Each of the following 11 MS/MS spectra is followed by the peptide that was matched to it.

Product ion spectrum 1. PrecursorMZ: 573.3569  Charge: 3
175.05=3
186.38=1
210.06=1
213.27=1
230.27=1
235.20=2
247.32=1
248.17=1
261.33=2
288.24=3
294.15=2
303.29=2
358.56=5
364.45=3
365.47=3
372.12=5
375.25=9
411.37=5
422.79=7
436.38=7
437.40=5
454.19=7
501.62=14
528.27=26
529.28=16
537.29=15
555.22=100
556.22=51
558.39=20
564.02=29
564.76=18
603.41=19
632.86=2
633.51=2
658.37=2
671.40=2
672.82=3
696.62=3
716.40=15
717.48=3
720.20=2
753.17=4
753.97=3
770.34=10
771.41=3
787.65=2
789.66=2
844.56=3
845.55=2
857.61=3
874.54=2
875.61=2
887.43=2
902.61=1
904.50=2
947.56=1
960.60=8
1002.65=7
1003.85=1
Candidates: {"VLLQLPPLQLGNALTK": 0.99}
Modifications: none
Explained intensity: 28%
Measured neutral mass: 1717.049 Da
Peaks accounted for:
175.05=3 [?]
186.38=1 [?]
210.06=1 [?]
213.27=1 [?]
230.27=1 [?]
235.20=2 [?]
247.32=1 [?]
248.17=1 [?]
261.33=2 [?]
288.24=3 [?]
294.15=2 [?]
303.29=2 [?]
358.56=5 [?]
364.45=3 [?]
365.47=3 [?]
372.12=5 [?]
375.25=9 [?]
411.37=5 [?]
422.79=7 [y8^2]
436.38=7 [b4-H2O]
437.40=5 [?]
454.19=7 [b4]
501.62=14 [b9^2]
528.27=26 [y5-H2O or y10^2]
529.28=16 [?]
537.29=15 [?]
555.22=100 [?]
556.22=51 [?]
558.39=20 [b10^2]
564.02=29 [?]
564.76=18 [?]
603.41=19 [y6]
632.86=2 [y12^2]
633.51=2 [?]
658.37=2 [?]
671.40=2 [?]
672.82=3 [?]
696.62=3 [?]
716.40=15 [y7]
717.48=3 [y7 M+1]
720.20=2 [?]
753.17=4 [?]
753.97=3 [?]
770.34=10 [?]
771.41=3 [?]
787.65=2 [?]
789.66=2 [?]
844.56=3 [y8]
845.55=2 [y8 M+1]
857.61=3 [?]
874.54=2 [b8]
875.61=2 [?]
887.43=2 [?]
902.61=1 [?]
904.50=2 [?]
947.56=1 [?]
960.60=8 [?]
1002.65=7 [b9]
1003.85=1 [b9 M+1]

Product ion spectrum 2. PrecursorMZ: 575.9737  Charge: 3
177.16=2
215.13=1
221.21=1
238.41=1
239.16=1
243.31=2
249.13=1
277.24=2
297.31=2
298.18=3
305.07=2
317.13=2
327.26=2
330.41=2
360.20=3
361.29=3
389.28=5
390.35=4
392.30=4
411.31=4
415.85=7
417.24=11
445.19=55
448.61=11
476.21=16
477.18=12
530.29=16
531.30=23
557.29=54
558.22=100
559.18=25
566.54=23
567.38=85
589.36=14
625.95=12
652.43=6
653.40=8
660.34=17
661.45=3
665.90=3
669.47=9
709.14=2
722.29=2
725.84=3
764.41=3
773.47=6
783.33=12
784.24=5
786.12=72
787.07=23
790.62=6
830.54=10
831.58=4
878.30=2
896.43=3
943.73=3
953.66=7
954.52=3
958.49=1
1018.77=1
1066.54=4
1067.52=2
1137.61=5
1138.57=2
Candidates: {"FGYSAEQLGLALSLEK": 0.90}
Modifications: none
Explained intensity: 21%
Measured neutral mass: 1724.899 Da
Peaks accounted for:
177.16=2 [?]
215.13=1 [?]
221.21=1 [?]
238.41=1 [?]
239.16=1 [?]
243.31=2 [?]
249.13=1 [?]
277.24=2 [?]
297.31=2 [?]
298.18=3 [?]
305.07=2 [?]
317.13=2 [?]
327.26=2 [?]
330.41=2 [?]
360.20=3 [?]
361.29=3 [?]
389.28=5 [y3]
390.35=4 [?]
392.30=4 [?]
411.31=4 [?]
415.85=7 [y8^2]
417.24=11 [?]
445.19=55 [?]
448.61=11 [b8^2]
476.21=16 [y4]
477.18=12 [?]
530.29=16 [?]
531.30=23 [?]
557.29=54 [?]
558.22=100 [?]
559.18=25 [?]
566.54=23 [?]
567.38=85 [?]
589.36=14 [y5]
625.95=12 [b12^2]
652.43=6 [?]
653.40=8 [?]
660.34=17 [y6]
661.45=3 [y6 M+1]
665.90=3 [?]
669.47=9 [b13^2]
709.14=2 [?]
722.29=2 [?]
725.84=3 [b14^2]
764.41=3 [?]
773.47=6 [y7]
783.33=12 [b7]
784.24=5 [b7 M+1]
786.12=72 [?]
787.07=23 [?]
790.62=6 [?]
830.54=10 [y8]
831.58=4 [y8 M+1]
878.30=2 [?]
896.43=3 [b8]
943.73=3 [y9]
953.66=7 [?]
954.52=3 [?]
958.49=1 [?]
1018.77=1 [?]
1066.54=4 [b10]
1067.52=2 [b10 M+1]
1137.61=5 [b11]
1138.57=2 [b11 M+1]

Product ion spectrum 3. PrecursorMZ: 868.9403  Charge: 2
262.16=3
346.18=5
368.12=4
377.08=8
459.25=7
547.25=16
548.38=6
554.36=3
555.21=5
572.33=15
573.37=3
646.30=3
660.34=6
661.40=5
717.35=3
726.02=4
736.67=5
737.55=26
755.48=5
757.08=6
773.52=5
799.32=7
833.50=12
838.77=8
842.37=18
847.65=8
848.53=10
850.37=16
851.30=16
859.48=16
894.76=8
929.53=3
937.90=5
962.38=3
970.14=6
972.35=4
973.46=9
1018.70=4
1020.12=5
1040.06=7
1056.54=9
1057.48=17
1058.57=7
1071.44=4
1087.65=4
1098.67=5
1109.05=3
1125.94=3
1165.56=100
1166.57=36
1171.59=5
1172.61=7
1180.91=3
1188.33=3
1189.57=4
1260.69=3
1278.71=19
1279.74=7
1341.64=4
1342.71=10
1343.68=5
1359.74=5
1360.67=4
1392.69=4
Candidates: {"NAC[Carbamidomethyl]IIPGYMVEGTLAK": 0.90}
Modifications: carbamidomethylation on C3
Explained intensity: 37%
Measured neutral mass: 1735.866 Da
Peaks accounted for:
262.16=3 [?]
346.18=5 [b3]
368.12=4 [?]
377.08=8 [?]
459.25=7 [b4]
547.25=16 [?]
548.38=6 [?]
554.36=3 [b5-H2O]
555.21=5 [b5-NH3]
572.33=15 [b5]
573.37=3 [b5 M+1]
646.30=3 [?]
660.34=6 [?]
661.40=5 [?]
717.35=3 [y7]
726.02=4 [?]
736.67=5 [?]
737.55=26 [?]
755.48=5 [?]
757.08=6 [?]
773.52=5 [?]
799.32=7 [?]
833.50=12 [?]
838.77=8 [?]
842.37=18 [?]
847.65=8 [?]
848.53=10 [y8]
850.37=16 [?]
851.30=16 [?]
859.48=16 [?]
894.76=8 [?]
929.53=3 [?]
937.90=5 [?]
962.38=3 [?]
970.14=6 [?]
972.35=4 [?]
973.46=9 [?]
1018.70=4 [?]
1020.12=5 [?]
1040.06=7 [?]
1056.54=9 [?]
1057.48=17 [?]
1058.57=7 [?]
1071.44=4 [?]
1087.65=4 [?]
1098.67=5 [?]
1109.05=3 [?]
1125.94=3 [?]
1165.56=100 [y11]
1166.57=36 [y11 M+1]
1171.59=5 [?]
1172.61=7 [?]
1180.91=3 [?]
1188.33=3 [?]
1189.57=4 [?]
1260.69=3 [y12-H2O]
1278.71=19 [y12]
1279.74=7 [y12 M+1]
1341.64=4 [?]
1342.71=10 [?]
1343.68=5 [?]
1359.74=5 [?]
1360.67=4 [?]
1392.69=4 [?]

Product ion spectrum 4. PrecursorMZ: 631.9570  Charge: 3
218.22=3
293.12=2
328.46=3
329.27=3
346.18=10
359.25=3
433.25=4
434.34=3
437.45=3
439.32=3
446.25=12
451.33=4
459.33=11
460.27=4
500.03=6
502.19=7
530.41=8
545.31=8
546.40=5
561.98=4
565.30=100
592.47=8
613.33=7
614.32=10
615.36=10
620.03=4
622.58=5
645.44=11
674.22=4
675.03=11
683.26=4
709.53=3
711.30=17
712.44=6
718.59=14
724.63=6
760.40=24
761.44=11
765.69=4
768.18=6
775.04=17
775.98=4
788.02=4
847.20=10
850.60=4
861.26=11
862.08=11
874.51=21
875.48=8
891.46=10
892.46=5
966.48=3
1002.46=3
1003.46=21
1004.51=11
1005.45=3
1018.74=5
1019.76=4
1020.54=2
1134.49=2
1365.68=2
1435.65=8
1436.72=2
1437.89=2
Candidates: {"TAFIDYYEMDDALQAK": 0.99}
Modifications: none
Explained intensity: 47%
Measured neutral mass: 1892.849 Da
Peaks accounted for:
218.22=3 [y2]
293.12=2 [?]
328.46=3 [?]
329.27=3 [?]
346.18=10 [y3]
359.25=3 [?]
433.25=4 [b4]
434.34=3 [?]
437.45=3 [?]
439.32=3 [?]
446.25=12 [y8^2]
451.33=4 [?]
459.33=11 [y4]
460.27=4 [y4 M+1]
500.03=6 [?]
502.19=7 [?]
530.41=8 [y5]
545.31=8 [?]
546.40=5 [?]
561.98=4 [?]
565.30=100 [?]
592.47=8 [y10^2]
613.33=7 [?]
614.32=10 [?]
615.36=10 [?]
620.03=4 [?]
622.58=5 [?]
645.44=11 [y6]
674.22=4 [?]
675.03=11 [?]
683.26=4 [?]
709.53=3 [?]
711.30=17 [b6]
712.44=6 [b6 M+1]
718.59=14 [b12^2]
724.63=6 [?]
760.40=24 [y7]
761.44=11 [y7 M+1]
765.69=4 [?]
768.18=6 [?]
775.04=17 [b13^2]
775.98=4 [?]
788.02=4 [y13^2]
847.20=10 [?]
850.60=4 [?]
861.26=11 [y14^2]
862.08=11 [?]
874.51=21 [b7 or b15^2]
875.48=8 [?]
891.46=10 [y8]
892.46=5 [y8 M+1]
966.48=3 [?]
1002.46=3 [y9-H2O]
1003.46=21 [b8]
1004.51=11 [b8 M+1]
1005.45=3 [?]
1018.74=5 [?]
1019.76=4 [?]
1020.54=2 [?]
1134.49=2 [b9]
1365.68=2 [?]
1435.65=8 [b12]
1436.72=2 [b12 M+1]
1437.89=2 [?]

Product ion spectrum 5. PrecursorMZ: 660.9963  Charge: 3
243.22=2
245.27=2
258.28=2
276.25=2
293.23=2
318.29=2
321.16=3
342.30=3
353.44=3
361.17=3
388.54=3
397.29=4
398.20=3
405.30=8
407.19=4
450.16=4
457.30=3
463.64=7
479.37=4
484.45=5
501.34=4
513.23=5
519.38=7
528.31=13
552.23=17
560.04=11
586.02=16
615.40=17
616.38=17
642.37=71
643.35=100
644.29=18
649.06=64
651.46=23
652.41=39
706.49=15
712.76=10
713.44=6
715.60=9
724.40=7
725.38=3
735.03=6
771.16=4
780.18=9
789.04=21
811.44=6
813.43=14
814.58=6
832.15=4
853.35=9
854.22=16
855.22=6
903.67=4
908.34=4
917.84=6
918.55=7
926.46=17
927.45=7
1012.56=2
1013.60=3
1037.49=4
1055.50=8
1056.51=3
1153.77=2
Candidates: {"RSLVEDLLEDSTAFEEK": 0.99}
Modifications: none
Explained intensity: 26%
Measured neutral mass: 1979.967 Da
Peaks accounted for:
243.22=2 [?]
245.27=2 [?]
258.28=2 [?]
276.25=2 [y2]
293.23=2 [?]
318.29=2 [?]
321.16=3 [?]
342.30=3 [?]
353.44=3 [?]
361.17=3 [?]
388.54=3 [?]
397.29=4 [?]
398.20=3 [?]
405.30=8 [y3]
407.19=4 [b7^2]
450.16=4 [?]
457.30=3 [?]
463.64=7 [?]
479.37=4 [?]
484.45=5 [?]
501.34=4 [?]
513.23=5 [?]
519.38=7 [?]
528.31=13 [y9^2 or b9^2]
552.23=17 [y4]
560.04=11 [?]
586.02=16 [b10^2]
615.40=17 [?]
616.38=17 [?]
642.37=71 [?]
643.35=100 [?]
644.29=18 [?]
649.06=64 [?]
651.46=23 [?]
652.41=39 [?]
706.49=15 [b13-H2O^2 or y6-H2O]
712.76=10 [?]
713.44=6 [?]
715.60=9 [b13^2]
724.40=7 [y6]
725.38=3 [y6 M+1]
735.03=6 [?]
771.16=4 [?]
780.18=9 [b14-H2O^2]
789.04=21 [b14^2]
811.44=6 [y7]
813.43=14 [b7]
814.58=6 [b7 M+1]
832.15=4 [?]
853.35=9 [b15^2]
854.22=16 [?]
855.22=6 [?]
903.67=4 [?]
908.34=4 [?]
917.84=6 [b16^2]
918.55=7 [?]
926.46=17 [y8 or b8]
927.45=7 [?]
1012.56=2 [?]
1013.60=3 [?]
1037.49=4 [?]
1055.50=8 [?]
1056.51=3 [?]
1153.77=2 [?]

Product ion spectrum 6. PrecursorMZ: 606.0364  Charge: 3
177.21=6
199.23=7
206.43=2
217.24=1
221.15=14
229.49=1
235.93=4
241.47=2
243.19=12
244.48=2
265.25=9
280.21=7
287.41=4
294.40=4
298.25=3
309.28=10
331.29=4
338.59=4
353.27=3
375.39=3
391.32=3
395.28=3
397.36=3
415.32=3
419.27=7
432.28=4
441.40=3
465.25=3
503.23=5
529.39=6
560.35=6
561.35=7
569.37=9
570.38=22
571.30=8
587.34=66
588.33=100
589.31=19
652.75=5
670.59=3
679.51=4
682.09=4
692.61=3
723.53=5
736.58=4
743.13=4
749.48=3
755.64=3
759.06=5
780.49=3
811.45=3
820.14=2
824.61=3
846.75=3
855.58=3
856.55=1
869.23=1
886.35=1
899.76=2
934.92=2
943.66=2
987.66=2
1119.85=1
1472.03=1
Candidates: {"VFATLKVLGSVLEQLAK": 0.90}
Modifications: none
Explained intensity: 37%
Measured neutral mass: 1815.087 Da
Peaks accounted for:
177.21=6 [?]
199.23=7 [?]
206.43=2 [?]
217.24=1 [?]
221.15=14 [?]
229.49=1 [?]
235.93=4 [?]
241.47=2 [?]
243.19=12 [?]
244.48=2 [?]
265.25=9 [?]
280.21=7 [?]
287.41=4 [?]
294.40=4 [?]
298.25=3 [?]
309.28=10 [?]
331.29=4 [y3]
338.59=4 [?]
353.27=3 [?]
375.39=3 [?]
391.32=3 [?]
395.28=3 [?]
397.36=3 [?]
415.32=3 [?]
419.27=7 [b4]
432.28=4 [?]
441.40=3 [?]
465.25=3 [b9^2]
503.23=5 [?]
529.39=6 [y10^2]
560.35=6 [?]
561.35=7 [?]
569.37=9 [?]
570.38=22 [y5-H2O or y11-NH3^2]
571.30=8 [?]
587.34=66 [?]
588.33=100 [y5]
589.31=19 [y5 M+1]
652.75=5 [?]
670.59=3 [?]
679.51=4 [b13^2]
682.09=4 [?]
692.61=3 [?]
723.53=5 [?]
736.58=4 [?]
743.13=4 [?]
749.48=3 [?]
755.64=3 [?]
759.06=5 [?]
780.49=3 [?]
811.45=3 [?]
820.14=2 [?]
824.61=3 [?]
846.75=3 [?]
855.58=3 [b8-NH3]
856.55=1 [b8-NH3 M+1]
869.23=1 [?]
886.35=1 [?]
899.76=2 [?]
934.92=2 [?]
943.66=2 [?]
987.66=2 [?]
1119.85=1 [?]
1472.03=1 [?]

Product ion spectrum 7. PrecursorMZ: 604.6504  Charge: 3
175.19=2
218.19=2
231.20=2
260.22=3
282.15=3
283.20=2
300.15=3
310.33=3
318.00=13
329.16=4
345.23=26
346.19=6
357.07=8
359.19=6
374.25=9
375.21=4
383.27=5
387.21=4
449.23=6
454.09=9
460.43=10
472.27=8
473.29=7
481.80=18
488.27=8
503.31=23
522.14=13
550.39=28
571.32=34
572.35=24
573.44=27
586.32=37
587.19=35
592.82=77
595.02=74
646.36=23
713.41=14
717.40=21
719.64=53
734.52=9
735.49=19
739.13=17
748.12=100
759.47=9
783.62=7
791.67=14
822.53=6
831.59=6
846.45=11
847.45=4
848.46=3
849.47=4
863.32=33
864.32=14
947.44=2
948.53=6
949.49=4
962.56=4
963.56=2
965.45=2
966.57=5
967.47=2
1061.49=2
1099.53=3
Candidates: {"SQLDRLHAEAESTRAK": 0.95}
Modifications: none
Explained intensity: 18%
Measured neutral mass: 1810.929 Da
Peaks accounted for:
175.19=2 [?]
218.19=2 [y2]
231.20=2 [?]
260.22=3 [?]
282.15=3 [?]
283.20=2 [?]
300.15=3 [?]
310.33=3 [?]
318.00=13 [?]
329.16=4 [b3]
345.23=26 [?]
346.19=6 [?]
357.07=8 [?]
359.19=6 [?]
374.25=9 [y3]
375.21=4 [?]
383.27=5 [?]
387.21=4 [?]
449.23=6 [?]
454.09=9 [?]
460.43=10 [?]
472.27=8 [?]
473.29=7 [?]
481.80=18 [y9^2]
488.27=8 [?]
503.31=23 [?]
522.14=13 [?]
550.39=28 [y10^2]
571.32=34 [?]
572.35=24 [?]
573.44=27 [?]
586.32=37 [?]
587.19=35 [?]
592.82=77 [?]
595.02=74 [?]
646.36=23 [?]
713.41=14 [b6]
717.40=21 [?]
719.64=53 [b13^2]
734.52=9 [?]
735.49=19 [?]
739.13=17 [?]
748.12=100 [?]
759.47=9 [?]
783.62=7 [?]
791.67=14 [?]
822.53=6 [?]
831.59=6 [?]
846.45=11 [?]
847.45=4 [?]
848.46=3 [?]
849.47=4 [?]
863.32=33 [y15^2]
864.32=14 [?]
947.44=2 [?]
948.53=6 [?]
949.49=4 [?]
962.56=4 [y9]
963.56=2 [y9 M+1]
965.45=2 [?]
966.57=5 [?]
967.47=2 [?]
1061.49=2 [?]
1099.53=3 [y10]

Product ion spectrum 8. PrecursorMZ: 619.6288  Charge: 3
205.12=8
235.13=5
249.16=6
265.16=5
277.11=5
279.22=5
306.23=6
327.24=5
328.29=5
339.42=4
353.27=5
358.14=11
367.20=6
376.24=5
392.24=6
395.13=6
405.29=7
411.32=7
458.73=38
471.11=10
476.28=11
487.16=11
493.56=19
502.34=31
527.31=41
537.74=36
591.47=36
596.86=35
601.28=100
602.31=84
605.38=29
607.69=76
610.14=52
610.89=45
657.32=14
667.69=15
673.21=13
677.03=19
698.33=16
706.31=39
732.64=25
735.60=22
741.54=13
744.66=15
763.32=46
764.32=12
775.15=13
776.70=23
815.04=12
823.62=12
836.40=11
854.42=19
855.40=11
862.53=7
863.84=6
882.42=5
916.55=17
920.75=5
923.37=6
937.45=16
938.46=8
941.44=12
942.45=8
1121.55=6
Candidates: {"EVFEDAYSPTIEAVMR": 0.98}
Modifications: none
Explained intensity: 29%
Measured neutral mass: 1855.865 Da
Peaks accounted for:
205.12=8 [?]
235.13=5 [?]
249.16=6 [?]
265.16=5 [?]
277.11=5 [?]
279.22=5 [?]
306.23=6 [y2]
327.24=5 [?]
328.29=5 [?]
339.42=4 [?]
353.27=5 [?]
358.14=11 [b3-H2O]
367.20=6 [?]
376.24=5 [b3]
392.24=6 [?]
395.13=6 [?]
405.29=7 [y3]
411.32=7 [?]
458.73=38 [y8^2]
471.11=10 [b8^2]
476.28=11 [y4]
487.16=11 [b4-H2O]
493.56=19 [?]
502.34=31 [y9^2]
527.31=41 [?]
537.74=36 [?]
591.47=36 [?]
596.86=35 [?]
601.28=100 [?]
602.31=84 [?]
605.38=29 [y5]
607.69=76 [?]
610.14=52 [?]
610.89=45 [?]
657.32=14 [?]
667.69=15 [?]
673.21=13 [b6-H2O]
677.03=19 [y12^2]
698.33=16 [?]
706.31=39 [?]
732.64=25 [y13-H2O^2]
735.60=22 [?]
741.54=13 [y13^2]
744.66=15 [?]
763.32=46 [?]
764.32=12 [?]
775.15=13 [?]
776.70=23 [b14^2]
815.04=12 [y14^2]
823.62=12 [?]
836.40=11 [b7-H2O]
854.42=19 [b7]
855.40=11 [b7 M+1]
862.53=7 [?]
863.84=6 [?]
882.42=5 [?]
916.55=17 [y8]
920.75=5 [?]
923.37=6 [b8-H2O]
937.45=16 [?]
938.46=8 [?]
941.44=12 [b8]
942.45=8 [b8 M+1]
1121.55=6 [b10-H2O]

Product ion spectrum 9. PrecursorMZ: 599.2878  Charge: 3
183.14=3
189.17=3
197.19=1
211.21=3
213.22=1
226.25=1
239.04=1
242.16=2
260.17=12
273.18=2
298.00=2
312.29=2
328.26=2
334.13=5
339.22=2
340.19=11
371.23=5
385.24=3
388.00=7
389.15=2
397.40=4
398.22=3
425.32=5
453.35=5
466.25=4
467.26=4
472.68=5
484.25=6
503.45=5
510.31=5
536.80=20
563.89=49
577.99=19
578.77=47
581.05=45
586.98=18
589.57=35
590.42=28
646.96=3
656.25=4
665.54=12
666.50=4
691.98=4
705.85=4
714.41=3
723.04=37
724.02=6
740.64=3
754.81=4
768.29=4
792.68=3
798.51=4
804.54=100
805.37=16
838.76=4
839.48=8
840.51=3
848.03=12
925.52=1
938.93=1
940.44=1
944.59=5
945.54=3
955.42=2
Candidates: {"TSYDEQQPTVHVTYK": 0.99}
Modifications: none
Explained intensity: 33%
Measured neutral mass: 1794.842 Da
Peaks accounted for:
183.14=3 [?]
189.17=3 [b2]
197.19=1 [?]
211.21=3 [?]
213.22=1 [?]
226.25=1 [?]
239.04=1 [?]
242.16=2 [?]
260.17=12 [?]
273.18=2 [?]
298.00=2 [?]
312.29=2 [?]
328.26=2 [?]
334.13=5 [b3-H2O]
339.22=2 [?]
340.19=11 [?]
371.23=5 [?]
385.24=3 [?]
388.00=7 [?]
389.15=2 [?]
397.40=4 [?]
398.22=3 [?]
425.32=5 [?]
453.35=5 [?]
466.25=4 [?]
467.26=4 [?]
472.68=5 [y8^2]
484.25=6 [?]
503.45=5 [?]
510.31=5 [y4]
536.80=20 [y9^2 or y13^3]
563.89=49 [?]
577.99=19 [?]
578.77=47 [?]
581.05=45 [?]
586.98=18 [?]
589.57=35 [?]
590.42=28 [?]
646.96=3 [?]
656.25=4 [?]
665.54=12 [y11^2]
666.50=4 [?]
691.98=4 [?]
705.85=4 [?]
714.41=3 [?]
723.04=37 [y12^2]
724.02=6 [?]
740.64=3 [?]
754.81=4 [?]
768.29=4 [?]
792.68=3 [?]
798.51=4 [?]
804.54=100 [y13^2]
805.37=16 [?]
838.76=4 [?]
839.48=8 [?]
840.51=3 [?]
848.03=12 [y14^2]
925.52=1 [?]
938.93=1 [?]
940.44=1 [?]
944.59=5 [y8]
945.54=3 [y8 M+1]
955.42=2 [?]

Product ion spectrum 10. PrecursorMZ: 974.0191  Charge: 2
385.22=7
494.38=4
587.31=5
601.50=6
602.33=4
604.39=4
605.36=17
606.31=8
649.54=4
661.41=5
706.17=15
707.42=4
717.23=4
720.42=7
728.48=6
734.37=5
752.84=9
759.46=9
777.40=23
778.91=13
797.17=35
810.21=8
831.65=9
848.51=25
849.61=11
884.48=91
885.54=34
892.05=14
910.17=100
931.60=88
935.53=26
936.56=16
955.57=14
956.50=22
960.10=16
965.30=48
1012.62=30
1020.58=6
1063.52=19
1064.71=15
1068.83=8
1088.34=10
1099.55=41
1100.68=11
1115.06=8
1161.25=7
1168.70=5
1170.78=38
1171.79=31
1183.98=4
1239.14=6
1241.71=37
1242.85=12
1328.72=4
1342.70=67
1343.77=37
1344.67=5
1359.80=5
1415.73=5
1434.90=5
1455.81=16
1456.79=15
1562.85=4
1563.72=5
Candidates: {"GAPEHLTAASKPSVSEPLR": 0.99}
Modifications: none
Explained intensity: 72%
Measured neutral mass: 1946.024 Da
Peaks accounted for:
385.22=7 [y3]
494.38=4 [?]
587.31=5 [b6-H2O]
601.50=6 [y5]
602.33=4 [?]
604.39=4 [?]
605.36=17 [b6]
606.31=8 [b6 M+1]
649.54=4 [?]
661.41=5 [?]
706.17=15 [?]
707.42=4 [?]
717.23=4 [?]
720.42=7 [?]
728.48=6 [y14^2]
734.37=5 [?]
752.84=9 [?]
759.46=9 [b8-H2O]
777.40=23 [b8]
778.91=13 [?]
797.17=35 [y15^2]
810.21=8 [?]
831.65=9 [?]
848.51=25 [b9]
849.61=11 [b9 M+1]
884.48=91 [y8]
885.54=34 [y8 M+1]
892.05=14 [?]
910.17=100 [y17^2]
931.60=88 [?]
935.53=26 [b10]
936.56=16 [b10 M+1]
955.57=14 [?]
956.50=22 [?]
960.10=16 [?]
965.30=48 [parent-H2O^2]
1012.62=30 [y9]
1020.58=6 [?]
1063.52=19 [b11]
1064.71=15 [b11 M+1]
1068.83=8 [?]
1088.34=10 [?]
1099.55=41 [y10]
1100.68=11 [y10 M+1]
1115.06=8 [?]
1161.25=7 [?]
1168.70=5 [?]
1170.78=38 [y11]
1171.79=31 [y11 M+1]
1183.98=4 [?]
1239.14=6 [?]
1241.71=37 [y12]
1242.85=12 [y12 M+1]
1328.72=4 [b14-H2O]
1342.70=67 [y13]
1343.77=37 [y13 M+1]
1344.67=5 [?]
1359.80=5 [?]
1415.73=5 [b15-H2O]
1434.90=5 [?]
1455.81=16 [y14]
1456.79=15 [y14 M+1]
1562.85=4 [b16]
1563.72=5 [?]

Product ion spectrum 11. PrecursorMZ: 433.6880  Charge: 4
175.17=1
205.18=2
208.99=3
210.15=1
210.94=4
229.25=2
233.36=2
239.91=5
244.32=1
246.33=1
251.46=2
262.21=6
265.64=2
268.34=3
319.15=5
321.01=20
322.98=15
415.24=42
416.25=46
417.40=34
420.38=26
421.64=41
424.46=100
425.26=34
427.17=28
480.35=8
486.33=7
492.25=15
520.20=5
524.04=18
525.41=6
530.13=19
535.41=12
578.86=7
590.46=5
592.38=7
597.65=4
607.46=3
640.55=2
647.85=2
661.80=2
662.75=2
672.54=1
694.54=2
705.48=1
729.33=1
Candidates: {"VSDDASSSVYTNSEDR": 0.90}
Modifications: none
Explained intensity: 21%
Measured neutral mass: 1730.723 Da
Peaks accounted for:
175.17=1 [?]
205.18=2 [?]
208.99=3 [?]
210.15=1 [?]
210.94=4 [?]
229.25=2 [?]
233.36=2 [?]
239.91=5 [?]
244.32=1 [?]
246.33=1 [?]
251.46=2 [?]
262.21=6 [?]
265.64=2 [?]
268.34=3 [?]
319.15=5 [?]
321.01=20 [?]
322.98=15 [?]
415.24=42 [?]
416.25=46 [?]
417.40=34 [?]
420.38=26 [?]
421.64=41 [?]
424.46=100 [b9^2]
425.26=34 [?]
427.17=28 [?]
480.35=8 [?]
486.33=7 [?]
492.25=15 [y8^2]
520.20=5 [?]
524.04=18 [?]
525.41=6 [?]
530.13=19 [?]
535.41=12 [?]
578.86=7 [?]
590.46=5 [?]
592.38=7 [?]
597.65=4 [?]
607.46=3 [?]
640.55=2 [?]
647.85=2 [?]
661.80=2 [?]
662.75=2 [?]
672.54=1 [?]
694.54=2 [?]
705.48=1 [?]
729.33=1 [?]

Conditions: Sample from Arabidopsis thaliana. Peptides were produced with trypsin as the protease. MS used: LTQ Orbitrap Velos. Fragment masses are of low resolution, good to about 0.5 m/z.